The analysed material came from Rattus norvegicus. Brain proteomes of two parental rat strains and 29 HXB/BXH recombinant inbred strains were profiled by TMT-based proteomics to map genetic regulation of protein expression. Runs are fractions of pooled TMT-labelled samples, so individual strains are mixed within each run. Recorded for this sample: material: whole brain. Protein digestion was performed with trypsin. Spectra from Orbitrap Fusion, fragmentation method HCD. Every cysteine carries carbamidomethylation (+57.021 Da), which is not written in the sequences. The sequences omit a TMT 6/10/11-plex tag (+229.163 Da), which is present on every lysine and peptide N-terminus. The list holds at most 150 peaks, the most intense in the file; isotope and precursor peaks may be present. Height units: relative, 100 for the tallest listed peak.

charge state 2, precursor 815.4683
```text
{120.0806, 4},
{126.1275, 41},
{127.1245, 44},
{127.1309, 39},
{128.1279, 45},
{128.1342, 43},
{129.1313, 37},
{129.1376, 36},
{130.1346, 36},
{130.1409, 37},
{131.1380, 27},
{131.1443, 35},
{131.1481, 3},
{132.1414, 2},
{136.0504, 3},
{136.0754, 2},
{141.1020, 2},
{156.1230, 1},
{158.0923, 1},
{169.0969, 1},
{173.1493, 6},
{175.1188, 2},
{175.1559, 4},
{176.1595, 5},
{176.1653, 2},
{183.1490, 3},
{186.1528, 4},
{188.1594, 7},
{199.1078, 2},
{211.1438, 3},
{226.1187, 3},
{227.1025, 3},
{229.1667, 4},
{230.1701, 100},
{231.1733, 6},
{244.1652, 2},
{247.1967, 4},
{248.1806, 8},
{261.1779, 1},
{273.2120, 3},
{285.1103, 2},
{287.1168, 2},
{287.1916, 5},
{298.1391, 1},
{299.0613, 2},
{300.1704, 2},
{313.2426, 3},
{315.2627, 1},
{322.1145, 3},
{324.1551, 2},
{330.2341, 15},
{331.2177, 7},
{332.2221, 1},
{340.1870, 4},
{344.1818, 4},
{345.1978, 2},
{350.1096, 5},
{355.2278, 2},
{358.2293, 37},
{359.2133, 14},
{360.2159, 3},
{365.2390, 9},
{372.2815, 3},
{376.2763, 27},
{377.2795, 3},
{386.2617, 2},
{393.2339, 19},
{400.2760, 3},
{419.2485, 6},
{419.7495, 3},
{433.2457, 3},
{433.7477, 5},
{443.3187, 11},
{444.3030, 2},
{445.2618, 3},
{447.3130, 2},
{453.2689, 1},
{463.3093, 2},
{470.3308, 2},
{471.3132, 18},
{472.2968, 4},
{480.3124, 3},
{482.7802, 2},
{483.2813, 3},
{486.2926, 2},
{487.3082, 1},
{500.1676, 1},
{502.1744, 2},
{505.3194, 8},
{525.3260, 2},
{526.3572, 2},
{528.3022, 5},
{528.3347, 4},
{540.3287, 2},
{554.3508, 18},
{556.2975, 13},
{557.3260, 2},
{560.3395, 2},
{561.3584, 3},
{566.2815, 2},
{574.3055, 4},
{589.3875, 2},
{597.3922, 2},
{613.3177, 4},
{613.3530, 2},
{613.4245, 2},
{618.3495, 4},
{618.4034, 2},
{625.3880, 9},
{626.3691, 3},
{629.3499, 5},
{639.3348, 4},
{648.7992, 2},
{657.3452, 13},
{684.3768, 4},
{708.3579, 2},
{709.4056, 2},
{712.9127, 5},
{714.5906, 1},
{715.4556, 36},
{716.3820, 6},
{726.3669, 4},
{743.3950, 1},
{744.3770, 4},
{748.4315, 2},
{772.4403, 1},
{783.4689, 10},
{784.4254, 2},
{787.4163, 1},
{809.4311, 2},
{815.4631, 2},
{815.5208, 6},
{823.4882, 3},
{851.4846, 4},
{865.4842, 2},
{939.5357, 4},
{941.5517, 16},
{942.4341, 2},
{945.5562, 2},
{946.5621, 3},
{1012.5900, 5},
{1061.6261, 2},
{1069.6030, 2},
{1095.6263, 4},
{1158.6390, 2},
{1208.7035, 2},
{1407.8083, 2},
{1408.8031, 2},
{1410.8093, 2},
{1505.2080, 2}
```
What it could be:
#1 QLM[Oxidation]APEPLEK | very high
Modifications: oxidation on M3 | Formula: C67[13C]8H126N14[15N]2O21S | Calculated mass: 1628.9213 Da | Intensity explained: 67% | Backbone bonds with an ion: 8 of 9 | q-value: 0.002 | Protein's organism: Rattus norvegicus | Neutral mass: 1628.922 Da | Order not fixed by the main ion series: P5-E6
Ions assigned:
m/z 376.2763: y1
m/z 505.3194: y2
m/z 618.4034: y3
m/z 715.4556: y4
m/z 941.5517: y6
m/z 1012.5900: y7
m/z 358.2293: b1
m/z 471.3132: b2
m/z 618.3495: b3
m/z 487.3082: y2-H2O
m/z 1095.6263: y8-CH4SO
m/z 1208.7035: y9-CH4SO
m/z 554.3508: b3-CH4SO
m/z 625.3880: b4-CH4SO
m/z 851.4846: b6-CH4SO
m/z 1061.6261: b8-CH4SO
m/z 330.2341: a1
m/z 443.3187: a2
m/z 783.4689: precursor-CH4SO++
m/z 298.1391: internal-APE
m/z 324.1551: internal-PEP
m/z 340.1870: internal-EPL
m/z 566.2815: internal-PEPLE
m/z 230.1701: intact tag
m/z 126.1275: reporter ion
m/z 127.1245: reporter ion
m/z 127.1309: reporter ion
m/z 128.1279: reporter ion
m/z 128.1342: reporter ion
m/z 129.1313: reporter ion
m/z 129.1376: reporter ion
m/z 130.1346: reporter ion
m/z 130.1409: reporter ion
m/z 131.1380: reporter ion
m/z 131.1443: reporter ion
m/z 131.1481: reporter ion
m/z 132.1414: reporter ion iso1
m/z 231.1733: intact tag iso1
m/z 377.2795: y1 iso1